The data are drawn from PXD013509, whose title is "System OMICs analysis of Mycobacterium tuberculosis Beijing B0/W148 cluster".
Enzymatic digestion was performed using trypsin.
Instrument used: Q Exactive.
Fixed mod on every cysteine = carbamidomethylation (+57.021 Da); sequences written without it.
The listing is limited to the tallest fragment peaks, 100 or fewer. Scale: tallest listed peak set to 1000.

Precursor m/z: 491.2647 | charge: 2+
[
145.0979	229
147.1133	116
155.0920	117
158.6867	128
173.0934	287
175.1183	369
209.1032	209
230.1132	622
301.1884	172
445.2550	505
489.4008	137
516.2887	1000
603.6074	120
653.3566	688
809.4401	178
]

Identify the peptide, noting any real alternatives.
{"TAGVHAAAAGR": "near certain"}

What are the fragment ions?
* 175.1183 = y1 +R
* 445.2550 = y5
* 516.2887 = y6 +A
* 653.3566 = y7 +H
* 809.4401 = y9 +GV
* 173.0934 = b2 +TA
* 230.1132 = b3 +G
* 145.0979 = a2
* 209.1032 = int(HA)